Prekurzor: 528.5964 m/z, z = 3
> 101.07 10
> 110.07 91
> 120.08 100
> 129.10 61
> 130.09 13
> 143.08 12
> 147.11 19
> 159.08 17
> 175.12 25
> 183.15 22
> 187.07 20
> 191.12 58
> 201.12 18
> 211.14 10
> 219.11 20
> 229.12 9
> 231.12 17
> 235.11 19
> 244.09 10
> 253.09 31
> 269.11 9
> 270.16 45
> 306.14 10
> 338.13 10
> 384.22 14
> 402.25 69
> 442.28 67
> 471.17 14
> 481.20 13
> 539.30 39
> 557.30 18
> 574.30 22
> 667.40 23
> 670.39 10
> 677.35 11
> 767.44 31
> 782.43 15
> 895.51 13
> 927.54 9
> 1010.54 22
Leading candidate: AFSMHDIDKHGIGR
Match confidence: confident, 99%
Calculated mass: 1582.7674 Da
Bonds covered: 10 of 13
From protein: Arginase (aga-1, P33280)
Protein positions: 247-260
Species: Neurospora crassa
Residues whose order the peaks leave open: A1-F2, G11-G13
Marked peaks: immonium H (110.07); immonium F (120.08); y1 (175.12); a2 (191.12); int DI-CO (201.12); b2 (219.11); int DI (229.12); int FS (235.11); int HD (253.09); int MH (269.11); y5(2+) (270.16); b3 (306.14); y4 (402.25); int SMHD (471.17); int HDID (481.20); y5 (539.30); y10(2+) (574.30); y6 (667.40); y7 (782.43); y8 (895.51); y9 (1010.54)

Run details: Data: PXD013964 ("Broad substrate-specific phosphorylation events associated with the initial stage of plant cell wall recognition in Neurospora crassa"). Sampled organism(s): Neurospora crassa. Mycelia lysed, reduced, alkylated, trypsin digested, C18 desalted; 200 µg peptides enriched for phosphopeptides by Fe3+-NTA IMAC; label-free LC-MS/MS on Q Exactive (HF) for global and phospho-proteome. For digestion, trypsin was used.